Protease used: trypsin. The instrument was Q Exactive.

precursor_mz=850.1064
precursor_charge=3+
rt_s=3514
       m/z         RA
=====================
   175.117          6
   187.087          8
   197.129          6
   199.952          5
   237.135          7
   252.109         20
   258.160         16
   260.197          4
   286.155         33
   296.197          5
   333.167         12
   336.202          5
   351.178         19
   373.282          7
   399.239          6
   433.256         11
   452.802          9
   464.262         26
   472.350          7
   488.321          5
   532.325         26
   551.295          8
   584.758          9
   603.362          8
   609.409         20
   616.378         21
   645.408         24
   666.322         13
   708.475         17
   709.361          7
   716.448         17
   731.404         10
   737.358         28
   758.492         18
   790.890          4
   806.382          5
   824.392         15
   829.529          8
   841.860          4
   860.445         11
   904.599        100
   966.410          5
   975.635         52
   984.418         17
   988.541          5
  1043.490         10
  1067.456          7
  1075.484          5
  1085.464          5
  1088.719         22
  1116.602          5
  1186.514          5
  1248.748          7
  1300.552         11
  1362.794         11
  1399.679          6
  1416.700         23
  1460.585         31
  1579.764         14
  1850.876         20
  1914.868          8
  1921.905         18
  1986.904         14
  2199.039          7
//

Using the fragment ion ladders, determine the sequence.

The precursor sits at m/z 850.1064 with charge 3+, so the neutral mass is 2547.297 Da.

Start at 19.018 (water plus a proton) and follow the y series from the C-terminus:
y2 260.197: +241.179 = a gap, perhaps K + L/I
y3 373.282: +113.085 = L/I
y4 472.350: +99.068 = V
y5 609.409: +137.059 = H
y6 708.475: +99.066 = V
y8 904.599: +196.124 = a gap, perhaps P + V
y9 975.635: +71.036 = A
y10 1088.719: +113.084 = L/I
y11 1248.748: +160.029 = C(+57.02)
y12 1362.794: +114.046 = N
The whole peptide (MH+) lies 1185.51 above the last y ion, matching a gap (residues unknown)

b ladder, starting at 1.007 for a proton, read from the N-terminus:
b2 252.109: +251.102 = a gap, perhaps H + N
b3 351.178: +99.069 = V
b4 464.262: +113.084 = L/I
b5 551.295: +87.033 = S
b6 666.322: +115.027 = perhaps D
b7 737.358: +71.036 = A
b8 824.392: +87.034 = S
b9 984.418: +160.026 = C(+57.02)
b10 1085.464: +101.046 = T
b11 1186.514: +101.050 = T
b12 1300.552: +114.038 = N
b13 1460.585: +160.033 = C(+57.02)

Partial sequence: <251.102>VLS<115.027>ASC(+57.02)TTNC(+57.02)LA<196.124>VHVL<241.179>. L is written for L/I.

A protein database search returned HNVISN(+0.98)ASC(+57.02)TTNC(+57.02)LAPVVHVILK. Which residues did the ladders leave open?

The gap of 251.102 is HN, calculated 251.102.
The gap of 115.027 is N(+0.98), calculated 115.027.
The gap of 196.124 is PV, calculated 196.121.
The gap of 241.179 is LK, calculated 241.179.
Peptide mass: 2547.294 Da (calculated).

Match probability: 99%
What each peak is: y2 260.197 | y3 373.282 | y4 472.350 | y5 609.409 | y6 708.475 | y8 904.599 | y8^2+ 452.802 | y9 975.635 | y9^2+ 488.321 | y10 1088.719 | y11 1248.748 | y12 1362.794 | b2 252.109 | b3 351.178 | b4 464.262 | b5 551.295 | b6 666.322 | b7 737.358 | b8 824.392 | b9 984.418 | b10 1085.464 | b11 1186.514 | b12 1300.552 | b13 1460.585 | b3-18 333.167 | b8-18 806.382 | b9-18 966.410 | b10-18 1067.456 | b11-18^2+ 584.758 | b18-18 1921.905 | a7 709.361 | int PV 197.129 | int VH 237.135 | int PVV 296.197 | int VVH 336.202 | int PVVH 433.256 | int PVVHV 532.325 | int PVVHVI 645.408